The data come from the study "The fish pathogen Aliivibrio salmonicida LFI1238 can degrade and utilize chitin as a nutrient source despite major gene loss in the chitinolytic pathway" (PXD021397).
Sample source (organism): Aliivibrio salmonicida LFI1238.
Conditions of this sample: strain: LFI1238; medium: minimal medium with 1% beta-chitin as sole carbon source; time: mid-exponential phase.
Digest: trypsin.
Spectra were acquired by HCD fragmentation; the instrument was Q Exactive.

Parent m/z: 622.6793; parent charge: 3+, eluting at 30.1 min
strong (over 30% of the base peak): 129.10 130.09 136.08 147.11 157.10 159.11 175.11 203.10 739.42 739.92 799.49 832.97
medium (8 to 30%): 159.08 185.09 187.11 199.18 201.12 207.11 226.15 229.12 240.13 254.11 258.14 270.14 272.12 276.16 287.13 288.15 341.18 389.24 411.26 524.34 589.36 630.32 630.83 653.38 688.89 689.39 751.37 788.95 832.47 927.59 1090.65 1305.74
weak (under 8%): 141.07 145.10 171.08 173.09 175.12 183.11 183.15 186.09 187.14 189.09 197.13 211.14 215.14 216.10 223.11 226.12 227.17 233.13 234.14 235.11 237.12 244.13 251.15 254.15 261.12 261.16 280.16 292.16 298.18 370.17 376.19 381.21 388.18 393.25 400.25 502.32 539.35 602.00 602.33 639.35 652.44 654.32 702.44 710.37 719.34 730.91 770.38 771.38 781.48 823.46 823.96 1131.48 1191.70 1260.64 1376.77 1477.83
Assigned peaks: 147.11 (y1), 276.16 (y2), 389.24 (y3), 502.32 (y4), 589.36 (y5), 702.44 (y6), 799.49 (y7), 400.25 (y7 2+), 927.59 (y8), 1090.65 (y9), 1191.70 (y10), 1305.74 (y11), 653.38 (y11 2+), 1376.77 (y12), 688.89 (y12 2+), 1477.83 (y13), 739.42 (y13 2+), 788.95 (y14 2+), 832.47 (y15 2+), 203.10 (b2), 129.10 (y1-H2O), 130.09 (y1-NH3), 258.14 (y2-H2O), 781.48 (y7-H2O), 730.91 (y13-NH3 2+), 823.46 (y15-H2O 2+), 823.96 (y15-NH3 2+), 185.09 (b2-H2O), 272.12 (b3-H2O), 1260.64 (b12-NH3), 630.83 (b12-NH3 2+), 175.11 (a2), 145.10 (int TA-CO), 159.11 (int SV-CO), 171.08 (int TS-H2O), 173.09 (int TA), 183.11 (int VT-H2O), 183.15 (int PL-CO), 186.09 (int AN), 187.11 (int SV), 189.09 (int TS), 199.18 (int LI-CO), 201.12 (int VT), 211.14 (int PL), 216.10 (int NT), 226.15 (int KP), 227.17 (int LI), 270.14 (int TSV-H2O), 280.16 (int PLS-H2O), 287.13 (int TAN), 288.15 (int TSV), 292.16 (int YK), 298.18 (int PLS), 388.18 (int TANT), 411.26 (int PLSL), 524.34 (int PLSLI), 136.08 (imm(Y)), 689.39 (y12 2+ M+1), 739.92 (y13 2+ M+1), 832.97 (y15 2+ M+1)
Match: TTSVTANTYKPLSLIEK
Certainty: very high, 99%
Modifications: none | Elemental formula: C83H140N20O28 | Share of listed intensity explained: 78% | Bonds covered: 15 of 16 | Protein's organism: Aliivibrio salmonicida | Neutral mass: 1865.016 Da | Residues whose order the peaks leave open: none